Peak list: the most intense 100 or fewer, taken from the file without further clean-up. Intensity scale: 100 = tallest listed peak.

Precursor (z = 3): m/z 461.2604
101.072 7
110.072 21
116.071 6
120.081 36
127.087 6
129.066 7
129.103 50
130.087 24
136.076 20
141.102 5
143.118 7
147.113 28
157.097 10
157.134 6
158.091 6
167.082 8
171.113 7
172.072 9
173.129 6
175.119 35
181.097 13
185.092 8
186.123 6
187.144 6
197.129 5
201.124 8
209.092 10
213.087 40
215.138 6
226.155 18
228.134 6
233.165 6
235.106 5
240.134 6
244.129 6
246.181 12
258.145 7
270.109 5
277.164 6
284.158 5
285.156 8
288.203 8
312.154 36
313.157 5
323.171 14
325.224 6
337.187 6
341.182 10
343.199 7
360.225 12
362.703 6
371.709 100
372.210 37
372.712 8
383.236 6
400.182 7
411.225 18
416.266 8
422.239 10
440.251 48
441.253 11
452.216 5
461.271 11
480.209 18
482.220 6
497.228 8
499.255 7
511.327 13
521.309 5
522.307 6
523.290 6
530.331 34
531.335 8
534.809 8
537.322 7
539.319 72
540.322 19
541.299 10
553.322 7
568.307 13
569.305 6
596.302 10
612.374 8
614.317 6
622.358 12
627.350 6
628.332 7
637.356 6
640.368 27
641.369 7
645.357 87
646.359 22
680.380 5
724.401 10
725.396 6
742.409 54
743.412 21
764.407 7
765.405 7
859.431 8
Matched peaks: {"147.113": "y1 +K", "246.181": "y2 +V", "360.225": "y3 +N", "530.331": "y5 +GL", "645.357": "y6 +N(+0.98)", "742.409": "y7 +P", "371.709": "y7²⁺", "226.155": "b2 +KP", "341.182": "b3 +D", "440.251": "b4 +V", "539.319": "b5 +V", "640.368": "b6 +T", "129.103": "y1-H2O", "130.087": "y1-NH3", "343.199": "y3-NH3", "628.332": "y6-NH3", "323.171": "b3-H2O", "622.358": "b6-H2O", "511.327": "a5", "612.374": "a6", "143.118": "int. GL-CO", "171.113": "int. GL", "173.129": "int. VT-CO", "185.092": "int. PD-CO", "201.124": "int. VT", "213.087": "int. PD", "228.134": "int. LN", "270.109": "int. PN(+0.98)G", "285.156": "int. GLN", "312.154": "int. PDV", "400.182": "int. N(+0.98)GLN", "411.225": "int. PDVV", "596.302": "int. PN(+0.98)GLNV", "313.157": "int. PDV iso1", "372.210": "y7²⁺ iso1", "372.712": "y7²⁺ iso2", "441.253": "b4 iso1", "531.335": "y5 iso1", "540.322": "b5 iso1", "641.369": "b6 iso1", "646.359": "y6 iso1", "743.412": "y7 iso1"}
Suggested sequence: KPDVVTPN(+0.98)GLNVK (almost certain)
Modifications: deamidation on N8
Monoisotopic mass: 1380.7613 Da
Error: -1.4 ppm
Share of listed intensity explained: 65%
Bond coverage: 10 of 12
Source protein: Glycogen [starch] synthase, liver (GYS2, P54840)
Location: 273-285
Protein's organism: Homo sapiens

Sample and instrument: Origin (species): Homo sapiens. The sample: method: Q Exactive, LC-MS/MS. Peptides were produced with trypsin as the protease. These are HCD spectra.